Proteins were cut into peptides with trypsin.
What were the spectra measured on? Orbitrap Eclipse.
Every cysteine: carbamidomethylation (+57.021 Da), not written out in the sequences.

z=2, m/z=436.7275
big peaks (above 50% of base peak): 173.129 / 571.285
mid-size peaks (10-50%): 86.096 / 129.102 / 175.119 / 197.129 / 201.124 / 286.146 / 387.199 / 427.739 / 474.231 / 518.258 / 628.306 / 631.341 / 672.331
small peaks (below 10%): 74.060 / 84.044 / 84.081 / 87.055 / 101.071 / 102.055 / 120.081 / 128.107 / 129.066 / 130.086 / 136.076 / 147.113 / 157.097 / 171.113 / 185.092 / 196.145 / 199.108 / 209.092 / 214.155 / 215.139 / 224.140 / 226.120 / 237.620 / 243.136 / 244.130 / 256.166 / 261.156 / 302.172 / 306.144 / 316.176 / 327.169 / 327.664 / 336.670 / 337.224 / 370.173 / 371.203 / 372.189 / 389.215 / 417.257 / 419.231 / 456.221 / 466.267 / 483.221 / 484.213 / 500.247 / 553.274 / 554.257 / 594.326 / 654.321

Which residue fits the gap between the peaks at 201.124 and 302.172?
The two peaks differ by 101.048; this matches threonine (T), residue mass 101.048.

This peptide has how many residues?
Its length is 8 residues.

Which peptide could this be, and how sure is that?
SITPSPDR, 99%

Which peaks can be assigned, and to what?
175.119 is y1; 387.199 is y3; 474.231 is y4; 237.620 is y4^2; 571.285 is y5; 286.146 is y5^2; 672.331 is y6; 336.670 is y6^2; 201.124 is b2; 302.172 is b3; 370.173 is y3-NH3; 456.221 is y4-H2O; 553.274 is y5-H2O; 554.257 is y5-NH3; 654.321 is y6-H2O; 327.664 is y6-H2O^2; 173.129 is a2; 157.097 is internal-PS-CO; 171.113 is internal-TP-CO; 185.092 is internal-PS; 197.129 is internal-IT-H2O; 199.108 is internal-TP; 215.139 is internal-IT; 74.060 is immonium T; 86.096 is immonium L/I

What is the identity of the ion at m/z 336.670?
The peak at m/z 336.670 is the ion y6^2, which here means the last 6 residues (TPSPDR), charge 2+.

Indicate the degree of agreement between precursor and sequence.
Error +0.6 ppm vs. calculated m/z 436.7272.

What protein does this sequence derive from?
Gamma carbonic anhydrase-like 2 (KIW84_070965, A0A9D4VIZ5, Pisum sativum), residues 41 to 48.